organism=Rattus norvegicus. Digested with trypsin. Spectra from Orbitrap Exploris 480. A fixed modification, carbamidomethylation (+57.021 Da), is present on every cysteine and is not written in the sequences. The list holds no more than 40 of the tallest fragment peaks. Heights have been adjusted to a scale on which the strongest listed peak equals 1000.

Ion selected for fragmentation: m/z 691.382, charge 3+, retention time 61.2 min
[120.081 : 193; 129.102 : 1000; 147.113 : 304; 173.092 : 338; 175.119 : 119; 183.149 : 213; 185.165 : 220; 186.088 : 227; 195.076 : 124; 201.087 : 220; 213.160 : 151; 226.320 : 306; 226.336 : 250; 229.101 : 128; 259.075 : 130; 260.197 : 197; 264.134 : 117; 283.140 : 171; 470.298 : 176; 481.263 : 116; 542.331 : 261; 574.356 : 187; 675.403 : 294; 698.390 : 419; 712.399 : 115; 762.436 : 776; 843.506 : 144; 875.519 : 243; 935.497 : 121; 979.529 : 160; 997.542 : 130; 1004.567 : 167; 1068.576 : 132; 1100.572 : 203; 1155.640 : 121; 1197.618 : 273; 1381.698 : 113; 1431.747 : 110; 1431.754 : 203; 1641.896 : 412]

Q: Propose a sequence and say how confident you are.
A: KVLEPMPTTAEISTSGAVLK
Confidence in the match: 99%

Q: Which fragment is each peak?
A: 129.102 = y1-H2O, 762.436 = y8, 698.390 = b6, 147.113 = y1, 675.403 = y7, 1197.618 = b11, 875.519 = y9, 260.197 = y2, 574.356 = y6, 470.298 = b4, 1004.567 = y10, 979.529 = b9-H2O, 1068.576 = b10, 997.542 = b9

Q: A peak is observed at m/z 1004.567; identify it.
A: m/z 1004.567 is due to y10, that is, the last 10 residues (EISTSGAVLK), charge 1+.

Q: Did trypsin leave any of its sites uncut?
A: 1 found, after K1.

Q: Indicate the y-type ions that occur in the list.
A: y1, y2, y6, y7, y8, y9 and y10.

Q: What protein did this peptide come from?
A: Contactin-1 (Cntn1, Q63198), residues 277 to 296.